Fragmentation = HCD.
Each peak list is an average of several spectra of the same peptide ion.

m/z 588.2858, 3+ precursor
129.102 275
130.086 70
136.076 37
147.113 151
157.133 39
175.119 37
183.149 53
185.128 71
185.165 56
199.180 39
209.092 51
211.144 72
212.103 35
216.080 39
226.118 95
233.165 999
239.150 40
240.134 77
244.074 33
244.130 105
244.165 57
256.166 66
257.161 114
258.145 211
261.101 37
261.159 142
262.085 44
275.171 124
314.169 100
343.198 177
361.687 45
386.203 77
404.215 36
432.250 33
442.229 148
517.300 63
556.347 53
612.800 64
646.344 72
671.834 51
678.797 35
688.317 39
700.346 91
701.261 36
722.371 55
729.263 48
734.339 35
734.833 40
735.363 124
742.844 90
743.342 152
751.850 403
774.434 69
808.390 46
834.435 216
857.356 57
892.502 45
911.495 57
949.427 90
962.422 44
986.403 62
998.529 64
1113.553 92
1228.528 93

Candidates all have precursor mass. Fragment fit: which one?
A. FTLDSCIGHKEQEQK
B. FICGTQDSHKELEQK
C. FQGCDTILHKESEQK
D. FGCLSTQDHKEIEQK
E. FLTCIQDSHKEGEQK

Option: B; peptide: FICGTQDSHKELEQK.

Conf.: 99%
Peak assignments: y_1-H2O = 129.102, y_1-NH3 = 130.086, y_1 = 147.113, a_2 = 233.165, internal CGT-H2O = 244.074, y_2-H2O = 257.161, y_2-NH3 = 258.145, b_2 = 261.159, internal CGT = 262.085, y_2 = 275.171, y_3-H2O = 386.203, y_3 = 404.215, y_4 = 517.300, y_10-NH3++ = 612.800, y_5 = 646.344, y_11++ = 671.834, y_12++ = 700.346, y_13-H2O++ = 742.844, y_13-NH3++ = 743.342, y_13++ = 751.850, y_6 = 774.434, y_14++ = 808.390, y_7 = 911.495, y_8 = 998.529, y_9 = 1113.553